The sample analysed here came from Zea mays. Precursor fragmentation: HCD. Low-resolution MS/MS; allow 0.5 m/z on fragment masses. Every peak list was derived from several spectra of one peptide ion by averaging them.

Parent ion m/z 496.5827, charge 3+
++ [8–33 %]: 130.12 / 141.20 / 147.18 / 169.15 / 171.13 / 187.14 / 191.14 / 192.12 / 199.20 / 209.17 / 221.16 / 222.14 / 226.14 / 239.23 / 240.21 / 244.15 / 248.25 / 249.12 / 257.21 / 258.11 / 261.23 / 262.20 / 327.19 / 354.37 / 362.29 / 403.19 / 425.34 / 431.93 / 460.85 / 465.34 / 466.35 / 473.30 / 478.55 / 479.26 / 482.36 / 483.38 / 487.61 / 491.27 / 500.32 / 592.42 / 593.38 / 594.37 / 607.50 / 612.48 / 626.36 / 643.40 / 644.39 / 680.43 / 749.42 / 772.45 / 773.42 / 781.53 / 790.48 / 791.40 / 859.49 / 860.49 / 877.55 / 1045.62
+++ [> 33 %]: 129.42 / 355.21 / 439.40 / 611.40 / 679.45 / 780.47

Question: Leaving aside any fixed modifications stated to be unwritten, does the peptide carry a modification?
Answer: Nope.

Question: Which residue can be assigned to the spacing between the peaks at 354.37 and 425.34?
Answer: The match is alanine (A): gap 70.97, residue mass 71.04.

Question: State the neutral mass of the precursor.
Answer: Computed: 1486.726 Da. Method: (m/z − 1.00728) × 3.

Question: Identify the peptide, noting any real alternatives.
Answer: KQPAGEPTSTETNK (almost certain, 99%)

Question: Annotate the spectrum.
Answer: {"129.42": "b2++", "611.40": "b6+", "679.45": "y6+", "439.40": "y8++", "780.47": "y7+", "594.37": "b6-NH3+", "240.21": "b2-NH3+", "362.29": "y3+", "147.18": "y1+", "239.23": "b2-H2O+", "592.42": "y5+", "877.55": "y8+", "465.34": "b5-NH3+", "491.27": "y4+", "261.23": "y2+", "612.48": "b6+ M+1", "482.36": "b5+", "257.21": "b2+", "473.30": "y4-H2O+", "781.53": "y7+ M+1", "425.34": "b4+", "354.37": "b3+"}

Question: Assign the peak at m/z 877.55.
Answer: The peak at m/z 877.55 is y8+: the last 8 residues (PTSTETNK), charge 1+.

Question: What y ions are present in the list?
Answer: y1, y2, y3, y4, y5, y6, y7 and y8.

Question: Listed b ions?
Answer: b2, b3, b4, b5 and b6.